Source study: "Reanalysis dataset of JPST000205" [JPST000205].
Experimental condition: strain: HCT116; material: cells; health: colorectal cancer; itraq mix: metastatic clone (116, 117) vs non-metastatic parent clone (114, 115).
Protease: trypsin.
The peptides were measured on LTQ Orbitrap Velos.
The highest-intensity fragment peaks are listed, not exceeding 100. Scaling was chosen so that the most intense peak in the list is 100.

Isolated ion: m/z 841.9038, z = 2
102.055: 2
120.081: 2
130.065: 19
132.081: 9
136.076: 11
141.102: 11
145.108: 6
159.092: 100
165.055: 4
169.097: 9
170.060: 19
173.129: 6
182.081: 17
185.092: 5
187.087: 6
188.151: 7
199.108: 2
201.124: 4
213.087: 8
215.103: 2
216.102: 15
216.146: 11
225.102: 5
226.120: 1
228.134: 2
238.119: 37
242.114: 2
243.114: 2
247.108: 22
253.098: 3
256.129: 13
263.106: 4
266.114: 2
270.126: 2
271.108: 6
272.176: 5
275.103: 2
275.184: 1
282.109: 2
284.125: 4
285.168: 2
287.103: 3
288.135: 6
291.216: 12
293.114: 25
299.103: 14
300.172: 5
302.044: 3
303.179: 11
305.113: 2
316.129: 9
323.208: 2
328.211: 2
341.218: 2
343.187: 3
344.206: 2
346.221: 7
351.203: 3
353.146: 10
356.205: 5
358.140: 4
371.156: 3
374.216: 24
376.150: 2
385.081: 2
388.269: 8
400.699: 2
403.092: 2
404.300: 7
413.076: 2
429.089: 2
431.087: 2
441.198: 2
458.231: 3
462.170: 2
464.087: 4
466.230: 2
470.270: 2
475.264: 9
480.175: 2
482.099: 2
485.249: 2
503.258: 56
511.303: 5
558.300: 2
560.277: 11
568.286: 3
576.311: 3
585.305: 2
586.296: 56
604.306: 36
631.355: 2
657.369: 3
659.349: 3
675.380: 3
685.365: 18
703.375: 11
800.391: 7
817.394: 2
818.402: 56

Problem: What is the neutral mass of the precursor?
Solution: Computed: 1681.793 Da. Method: (m/z − 1.00728) × 2.

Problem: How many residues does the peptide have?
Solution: Number of residues: 14.

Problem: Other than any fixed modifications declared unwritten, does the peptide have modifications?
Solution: Yes, report an iTRAQ 4-plex tag on the N-terminus.

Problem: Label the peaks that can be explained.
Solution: 182.08 (y1); 216.15 (b1); 303.18 (b2); 374.22 (b3); 503.26 (b4); 604.31 (b5); 703.38 (b6); 818.40 (b7); 293.11 (y2-H2O); 285.17 (b2-H2O); 356.21 (b3-H2O); 485.25 (b4-H2O); 586.30 (b5-H2O); 685.37 (b6-H2O); 800.39 (b7-H2O); 188.15 (a1); 275.18 (a2); 346.22 (a3); 475.26 (a4); 576.31 (a5); 675.38 (a6); 141.10 (internal PA-CO); 169.10 (internal PA); 173.13 (internal TV-CO); 185.09 (internal DP-CO); 201.12 (internal TV); 213.09 (internal DP); 215.10 (internal VD); 238.12 (internal PAS-H2O); 256.13 (internal PAS); 272.18 (internal LW-CO); 284.13 (internal DPA); 288.14 (internal WE-CO); 300.17 (internal LW); 316.13 (internal WE); 371.16 (internal DPAS); 102.06 (E immonium); 136.08 (Y immonium); 159.09 (W immonium); 145.11 (whole tag)

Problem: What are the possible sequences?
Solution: (itraq4)-ASAETVDPASLWEY
Confidence: 99%

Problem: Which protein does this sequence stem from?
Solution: Fascin (FSCN1, Q16658), residues 480 to 493.

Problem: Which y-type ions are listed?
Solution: y1.

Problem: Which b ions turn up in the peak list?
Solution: b1, b2, b3, b4, b5, b6 and b7.

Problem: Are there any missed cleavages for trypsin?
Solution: None.